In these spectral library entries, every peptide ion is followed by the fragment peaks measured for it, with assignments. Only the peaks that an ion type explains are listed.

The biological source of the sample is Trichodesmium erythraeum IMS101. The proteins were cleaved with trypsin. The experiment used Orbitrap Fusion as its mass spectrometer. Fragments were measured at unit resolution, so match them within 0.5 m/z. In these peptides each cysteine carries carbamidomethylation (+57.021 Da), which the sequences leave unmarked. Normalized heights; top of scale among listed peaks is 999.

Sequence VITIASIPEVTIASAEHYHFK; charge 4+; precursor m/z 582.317
185.24 <589> <a2>
213.25 <255> <b2>
294.29 <263> <y2>
296.23 <352> <b3-18>
314.21 <230> <b3>
399.27 <271> <a4>
409.26 <489> <b4-18>
427.27 <518> <b4>
431.29 <451> <y3>
512.27 <867> <b10^2>
543.94 <382> <y14^3>
545.23 <358> <y9^2>
567.32 <556> <b6-18>
594.29 <350> <y4>
652.32 <278> <y11^2>
702.33 <274> <y12^2>
731.39 <337> <y5>
815.37 <556> <y14^2>
1018.41 <619> <y8>
1089.45 <999> <y9>
1090.46 <843> <y9 M+1>
1202.55 <261> <y10>
1203.55 <230> <y10 M+1>
1303.58 <278> <y11>
Posterior probability: 99%

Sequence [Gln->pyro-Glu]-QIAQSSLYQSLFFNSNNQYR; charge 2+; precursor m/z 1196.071
136.04 <89> <imm Y>
175.14 <137> <y1>
268.15 <78> <a3>
296.15 <291> <b3>
338.19 <181> <y2>
396.17 <143> <a4>
424.20 <999> <b4>
425.14 <230> <b4 M+1>
466.17 <107> <y3>
493.17 <145> <b5-18>
511.22 <622> <b5>
512.29 <192> <b5 M+1>
562.25 <582> <y4-18>
580.21 <601> <y4>
693.33 <398> <b7-18>
694.32 <292> <y5 or b7-17>
711.39 <82> <b7>
781.32 <392> <y6>
782.33 <171> <y6 M+1>
878.34 <118> <y7-17>
879.35 <78> <y7-17 M+1>
895.37 <441> <y7>
896.34 <275> <y7 M+1>
1025.38 <85> <y8-17>
1042.42 <666> <y8>
1071.30 <80> <b10-18>
1172.48 <126> <y9-17>
1189.45 <879> <y9>
1190.45 <475> <y9 M+1>
1302.58 <229> <y10>
1389.62 <476> <y11>
1390.63 <383> <y11 M+1>
1500.61 <113> <y12-17>
1501.62 <87> <y12-17 M+1>
1517.67 <195> <y12>
1680.74 <195> <y13>
1681.74 <178> <y13 M+1>
Posterior probability: 99%

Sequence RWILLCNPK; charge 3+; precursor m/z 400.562
244.18 <742> <y2>
315.16 <247> <a2>
341.16 <217> <y3-17>
343.17 <582> <b2>
358.13 <136> <y3>
428.27 <837> <a3>
438.25 <124> <b3-18>
456.21 <999> <b3>
457.26 <304> <b3 M+1>
518.18 <438> <y4>
569.34 <350> <b4>
631.25 <286> <y5>
Posterior probability: 99%